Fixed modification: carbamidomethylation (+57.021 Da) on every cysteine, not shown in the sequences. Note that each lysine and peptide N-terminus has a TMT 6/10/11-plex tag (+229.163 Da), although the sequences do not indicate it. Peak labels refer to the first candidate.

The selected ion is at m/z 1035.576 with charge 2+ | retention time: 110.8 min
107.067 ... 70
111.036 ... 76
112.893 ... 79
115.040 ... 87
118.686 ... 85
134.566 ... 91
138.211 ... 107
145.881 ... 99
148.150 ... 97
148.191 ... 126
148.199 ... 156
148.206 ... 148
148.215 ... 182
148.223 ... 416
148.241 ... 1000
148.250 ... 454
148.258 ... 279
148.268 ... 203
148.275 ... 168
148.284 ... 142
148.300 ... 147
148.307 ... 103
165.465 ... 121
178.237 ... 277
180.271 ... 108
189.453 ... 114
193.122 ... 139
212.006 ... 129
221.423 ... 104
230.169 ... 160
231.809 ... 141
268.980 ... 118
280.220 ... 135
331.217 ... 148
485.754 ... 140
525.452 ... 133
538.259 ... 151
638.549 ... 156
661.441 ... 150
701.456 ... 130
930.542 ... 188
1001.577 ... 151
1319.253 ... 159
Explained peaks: y4 (661.441); y7 +GPD (930.542); y8 +A (1001.577); b1 +T (331.217); intact tag (230.169)
Assignment: TPDVDVNVAGPDATLK, very likely, 90%
Modifications: only the fixed ones
Share of listed intensity explained: 11%
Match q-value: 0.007
Protein: AHNAK nucleoprotein (AHNAK, A0ABI8ARF9)
Residues: 4968-4983
Species: Felis catus
Stretches of unproven order: P2-V8, G10-D12, A13-K16

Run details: Source species: Felis catus. Sample details: material: kidney cortex. Digestion enzyme: trypsin. For these measurements the instrument was Orbitrap Fusion Lumos.